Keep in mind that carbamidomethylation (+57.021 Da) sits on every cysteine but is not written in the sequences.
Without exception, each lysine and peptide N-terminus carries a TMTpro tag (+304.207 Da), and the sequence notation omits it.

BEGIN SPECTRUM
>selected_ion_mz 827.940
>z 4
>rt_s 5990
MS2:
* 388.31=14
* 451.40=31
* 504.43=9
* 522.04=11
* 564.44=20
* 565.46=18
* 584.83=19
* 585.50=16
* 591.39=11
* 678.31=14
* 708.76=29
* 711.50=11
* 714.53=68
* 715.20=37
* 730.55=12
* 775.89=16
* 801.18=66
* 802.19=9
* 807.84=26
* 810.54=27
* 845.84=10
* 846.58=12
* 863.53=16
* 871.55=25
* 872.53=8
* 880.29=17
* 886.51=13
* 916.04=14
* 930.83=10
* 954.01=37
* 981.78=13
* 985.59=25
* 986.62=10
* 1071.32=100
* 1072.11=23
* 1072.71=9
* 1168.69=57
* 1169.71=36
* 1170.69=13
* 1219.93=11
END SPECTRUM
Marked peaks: 451.40 y1, 564.44 y2, 711.50 y3, 871.55 y4, 1168.69 y7, 801.18 y8²⁺, 880.29 y10²⁺, 930.83 y11²⁺, 886.51 b5, 985.59 b6, 775.89 b11²⁺, 1071.32 b14²⁺, 1219.93 b17²⁺, 810.54 b12-H2O²⁺, 872.53 y4 M+1, 986.62 b6 M+1, 1169.71 y7 M+1
Suggested sequence: SYLSMVGSCCTSAKPTVCFLK [0.99]
Formula: C126[13C]21H241N29[15N]6O41S4 | Cleavages seen: 10 of 20 | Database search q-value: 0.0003 | Source protein: Vitamin D-binding protein (Gc, P04276) | Residues: 181-201 | Precursor neutral mass: 3307.731 Da

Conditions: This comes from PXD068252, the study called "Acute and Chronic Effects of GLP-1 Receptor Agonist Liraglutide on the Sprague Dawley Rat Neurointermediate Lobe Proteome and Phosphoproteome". Origin (species): Rattus norvegicus. Sample conditions: material: neurointermediate lobe of pituitary; strain: Sprague Dawley; fraction: 12. Proteolytic enzyme: trypsin. Instrument used: Orbitrap Fusion Lumos. Fragmentation used: CID. Fragments were measured at unit resolution, so match them within 0.5 m/z.